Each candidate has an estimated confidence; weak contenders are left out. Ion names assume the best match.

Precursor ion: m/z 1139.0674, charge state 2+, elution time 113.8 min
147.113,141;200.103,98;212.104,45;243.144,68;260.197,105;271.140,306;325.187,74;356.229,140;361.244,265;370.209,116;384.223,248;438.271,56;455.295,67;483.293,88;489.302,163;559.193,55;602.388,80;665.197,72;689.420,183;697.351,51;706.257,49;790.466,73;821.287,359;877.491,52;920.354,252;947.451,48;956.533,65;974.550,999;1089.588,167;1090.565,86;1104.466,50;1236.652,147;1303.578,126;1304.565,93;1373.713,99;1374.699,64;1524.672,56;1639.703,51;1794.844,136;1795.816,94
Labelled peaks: 974.550 (y9+), 271.140 (b4+), 361.244 (y3+), 384.223 (b5+), 689.420 (y6+), 1089.588 (y10+), 489.302 (y4+), 1236.652 (y11+), 147.113 (y1+), 356.229 (a5+), 1794.844 (y16+), 1303.578 (b13+), 370.209 (int VGVN), 260.197 (y2+), 1373.713 (y12+), 200.103 (b3+), 483.293 (b6+), 602.388 (y5+), 790.466 (y7+), 243.144 (a4+), 455.295 (a6+), 956.533 (y9-H2O+), 877.491 (y8+), 947.451 (y17++)
Match: AGAAIVGVNC[+47.9847]HFDPSTSLQTIK
How sure: 85%
Calculated monoisotopic mass: 2276.1107 Da
Error: +4.2 ppm
Share of listed intensity explained: 73%
Measured neutral mass: 2276.120 Da
Order not shown by the fragments: A1-A3, G7-C10

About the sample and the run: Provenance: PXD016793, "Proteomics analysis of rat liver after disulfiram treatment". Sample organism: Rattus norvegicus. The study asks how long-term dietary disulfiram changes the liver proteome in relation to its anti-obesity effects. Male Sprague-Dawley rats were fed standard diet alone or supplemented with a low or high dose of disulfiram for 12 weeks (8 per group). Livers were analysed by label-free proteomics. The sample: strain: Sprague-Dawley; material: liver; treatment: none (standard diet alone); dose: 0 mg/kg body weight; medium: standard diet; time: 12 weeks. The proteins had been digested by trypsin. Spectra were recorded on Q Exactive using HCD fragmentation.